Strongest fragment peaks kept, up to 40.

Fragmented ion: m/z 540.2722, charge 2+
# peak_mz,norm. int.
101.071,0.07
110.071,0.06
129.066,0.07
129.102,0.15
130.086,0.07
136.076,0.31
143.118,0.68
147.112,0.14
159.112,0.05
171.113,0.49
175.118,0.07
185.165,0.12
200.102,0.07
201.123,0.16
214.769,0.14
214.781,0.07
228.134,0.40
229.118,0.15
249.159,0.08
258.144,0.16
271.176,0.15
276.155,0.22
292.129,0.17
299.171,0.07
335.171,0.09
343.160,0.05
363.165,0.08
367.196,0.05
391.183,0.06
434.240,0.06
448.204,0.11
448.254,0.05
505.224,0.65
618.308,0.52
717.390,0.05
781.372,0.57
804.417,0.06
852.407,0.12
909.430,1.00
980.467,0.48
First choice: VAGAYLGGDEK [firm, 99%]
Mods: none | Mass error: +0.3 ppm | Bonds covered: 10 of 10 | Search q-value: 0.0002 | Measured neutral mass: 1078.530 Da | Order not fixed by the main ion series: none
Marked peaks:
- internal AG-CO, 101.071
- internal AG, 129.066
- y1-H2O, 129.102
- y1-NH3, 130.086
- Imm-Y, 136.076
- a2, 143.118
- y1, 147.112
- b2, 171.113
- internal AGA, 200.102
- b3, 228.134
- y2-H2O, 258.144
- a4, 271.176
- y2, 276.155
- internal GAY, 292.129
- b4, 299.171
- internal LGGD, 343.160
- internal AGAY, 363.165
- y3, 391.183
- y4, 448.204
- y5, 505.224
- y6, 618.308
- y7, 781.372
- y8, 852.407
- y9, 909.430
- y10, 980.467

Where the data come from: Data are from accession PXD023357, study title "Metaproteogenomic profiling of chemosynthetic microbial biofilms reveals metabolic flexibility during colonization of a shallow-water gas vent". The sample: organism: microbial mat metagenome (Epsilon- and Gammaproteobacteria); material: filamentous microbial biofilm; setting: shallow-water marine gas vent, about 3 m depth; extract: total protein, Laemmli buffer and urea, in-gel trypsin digest; method: label-free nanoLC-MS/MS, C18, Q Exactive HF, data-dependent acquisition. Proteins were subjected to digestion with trypsin.